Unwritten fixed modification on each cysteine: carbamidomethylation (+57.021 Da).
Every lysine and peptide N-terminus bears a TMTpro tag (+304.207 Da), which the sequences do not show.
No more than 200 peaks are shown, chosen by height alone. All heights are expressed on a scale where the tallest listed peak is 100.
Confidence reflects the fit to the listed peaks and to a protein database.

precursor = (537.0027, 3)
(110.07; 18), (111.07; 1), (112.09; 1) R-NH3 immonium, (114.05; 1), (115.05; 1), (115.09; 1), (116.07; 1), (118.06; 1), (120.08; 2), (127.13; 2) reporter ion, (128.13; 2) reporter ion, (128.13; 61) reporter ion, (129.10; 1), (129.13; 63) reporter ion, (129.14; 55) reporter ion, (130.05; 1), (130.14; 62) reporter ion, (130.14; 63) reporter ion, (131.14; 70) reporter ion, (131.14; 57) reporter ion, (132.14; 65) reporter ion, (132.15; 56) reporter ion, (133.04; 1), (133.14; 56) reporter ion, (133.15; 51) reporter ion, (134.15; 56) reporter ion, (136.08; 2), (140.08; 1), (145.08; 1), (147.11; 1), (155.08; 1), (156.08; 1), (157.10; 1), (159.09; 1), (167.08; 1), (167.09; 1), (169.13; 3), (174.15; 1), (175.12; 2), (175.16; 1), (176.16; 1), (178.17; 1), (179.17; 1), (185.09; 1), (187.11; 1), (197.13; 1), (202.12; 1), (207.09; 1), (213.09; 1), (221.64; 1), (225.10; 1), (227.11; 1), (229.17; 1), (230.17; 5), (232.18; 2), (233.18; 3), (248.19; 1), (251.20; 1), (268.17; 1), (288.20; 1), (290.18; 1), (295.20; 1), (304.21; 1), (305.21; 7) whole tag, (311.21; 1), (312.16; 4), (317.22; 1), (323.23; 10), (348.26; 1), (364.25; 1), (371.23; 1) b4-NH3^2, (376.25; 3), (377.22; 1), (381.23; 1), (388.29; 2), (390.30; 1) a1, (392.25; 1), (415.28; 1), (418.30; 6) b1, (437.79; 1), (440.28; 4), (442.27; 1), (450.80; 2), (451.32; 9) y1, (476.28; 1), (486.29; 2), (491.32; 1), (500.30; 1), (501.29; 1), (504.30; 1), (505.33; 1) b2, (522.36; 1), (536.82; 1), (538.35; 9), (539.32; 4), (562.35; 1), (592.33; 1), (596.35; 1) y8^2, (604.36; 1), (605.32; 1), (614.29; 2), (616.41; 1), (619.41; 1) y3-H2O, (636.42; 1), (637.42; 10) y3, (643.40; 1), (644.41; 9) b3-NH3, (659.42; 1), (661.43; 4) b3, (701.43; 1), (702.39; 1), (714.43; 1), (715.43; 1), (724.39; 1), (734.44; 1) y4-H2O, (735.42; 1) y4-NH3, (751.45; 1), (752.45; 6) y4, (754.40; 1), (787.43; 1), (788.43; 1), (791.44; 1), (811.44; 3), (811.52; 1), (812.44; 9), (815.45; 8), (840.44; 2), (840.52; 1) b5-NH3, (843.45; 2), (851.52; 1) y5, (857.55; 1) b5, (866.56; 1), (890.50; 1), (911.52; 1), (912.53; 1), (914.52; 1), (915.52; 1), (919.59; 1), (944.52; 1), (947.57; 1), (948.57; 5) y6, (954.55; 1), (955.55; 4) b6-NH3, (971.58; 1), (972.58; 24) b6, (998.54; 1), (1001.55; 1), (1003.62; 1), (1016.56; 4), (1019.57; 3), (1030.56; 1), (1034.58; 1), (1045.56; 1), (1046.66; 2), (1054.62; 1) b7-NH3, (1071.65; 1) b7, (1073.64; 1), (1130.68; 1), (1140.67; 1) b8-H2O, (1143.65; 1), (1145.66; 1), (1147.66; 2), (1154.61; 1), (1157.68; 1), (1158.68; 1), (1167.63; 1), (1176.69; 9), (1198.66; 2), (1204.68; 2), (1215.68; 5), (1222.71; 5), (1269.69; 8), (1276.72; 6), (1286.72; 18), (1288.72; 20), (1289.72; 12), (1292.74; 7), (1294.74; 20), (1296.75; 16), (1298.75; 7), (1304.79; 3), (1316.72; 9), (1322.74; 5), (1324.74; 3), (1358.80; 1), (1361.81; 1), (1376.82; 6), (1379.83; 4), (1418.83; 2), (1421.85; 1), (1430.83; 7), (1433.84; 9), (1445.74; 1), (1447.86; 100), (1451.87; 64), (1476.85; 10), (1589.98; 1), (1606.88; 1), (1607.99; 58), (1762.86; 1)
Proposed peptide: LSRPVDVSK
P(correct): 0.85
Alternatives: anything else (prob. 0.15)
Elemental formula: C59[13C]14H127N15[15N]4O20
Monoisotopic mass: 1607.9856 Da
Mass error: +0.4 ppm
Bonds covered: 8 of 8
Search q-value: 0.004
Observed mass: 1607.986 Da
Termini: one end was not made by the enzyme
Residues whose order the peaks leave open: none

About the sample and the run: Sample source (organism): Rattus norvegicus. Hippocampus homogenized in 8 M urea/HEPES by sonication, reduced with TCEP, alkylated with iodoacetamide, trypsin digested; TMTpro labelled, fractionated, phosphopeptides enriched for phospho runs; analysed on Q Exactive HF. Conditions of this sample: material: hippocampus; time: aged (70 weeks old at start); tmt mix: ethanol gavage and water gavage rats; fraction: 11. Protease used: trypsin. Measured on Q Exactive HF.